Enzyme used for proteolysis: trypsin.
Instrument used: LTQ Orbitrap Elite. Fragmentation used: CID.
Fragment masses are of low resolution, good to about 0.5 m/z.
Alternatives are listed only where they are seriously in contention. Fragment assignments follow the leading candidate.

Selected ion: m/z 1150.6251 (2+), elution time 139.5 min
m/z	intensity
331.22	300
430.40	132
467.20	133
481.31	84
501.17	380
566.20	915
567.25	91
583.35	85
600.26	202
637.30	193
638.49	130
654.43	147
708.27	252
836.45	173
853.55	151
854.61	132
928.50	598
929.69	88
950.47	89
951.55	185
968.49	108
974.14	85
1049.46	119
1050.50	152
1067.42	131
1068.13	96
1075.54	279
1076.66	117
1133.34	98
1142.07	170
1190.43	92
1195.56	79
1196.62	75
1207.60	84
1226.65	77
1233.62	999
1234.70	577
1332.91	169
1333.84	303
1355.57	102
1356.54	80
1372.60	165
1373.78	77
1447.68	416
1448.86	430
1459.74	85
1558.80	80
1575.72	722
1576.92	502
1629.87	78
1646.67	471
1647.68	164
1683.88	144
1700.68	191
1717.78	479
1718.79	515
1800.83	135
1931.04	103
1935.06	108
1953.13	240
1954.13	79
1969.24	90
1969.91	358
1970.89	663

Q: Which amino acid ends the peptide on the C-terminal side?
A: That is lysine (K).

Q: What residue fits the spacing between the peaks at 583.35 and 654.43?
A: Taking the difference yields 71.08, in agreement with alanine (A), residue mass 71.04.

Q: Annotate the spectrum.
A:
ion	m/z
y3	331.22
b4-NH3	467.20
y5	501.17
b5-NH3	566.20
b5-NH3 13C	567.25
b5	583.35
y6	600.26
b6-NH3	637.30
b6	654.43
b7-NH3	708.27
b8-NH3	836.45
y9	928.50
y9 13C	929.69
b9-H2O	950.47
b9	968.49
b10-H2O	1049.46
b10-NH3	1050.50
b10	1067.42
y10	1075.54
y10 13C	1076.66
y12	1233.62
y12 13C	1234.70
b13-NH3	1355.57
b13-NH3 13C	1356.54
b13	1372.60
b13 13C	1373.78
y14	1447.68
y14 13C	1448.86
b14	1459.74
y15-NH3	1558.80
y15	1575.72
y15 13C	1576.92
y16-NH3	1629.87
y16	1646.67
y16 13C	1647.68
b16	1700.68
y17	1717.78
y17 13C	1718.79
y19	1931.04
b19	1969.91

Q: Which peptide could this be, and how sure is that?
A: QLQNVAAQDVSAFSQIVAVSPK
Chance of being right: 0.99
Could also be: nothing close

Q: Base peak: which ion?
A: The annotation at m/z 1233.62 is y12, which stands for the last 12 residues (SAFSQIVAVSPK), charge 1+.

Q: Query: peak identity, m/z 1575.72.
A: m/z 1575.72 represents y15, namely the last 15 residues (QDVSAFSQIVAVSPK), charge 1+.

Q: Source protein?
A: HTH-type transcriptional regulatory protein TyrR (tyrR, P07604), residues 191 to 212.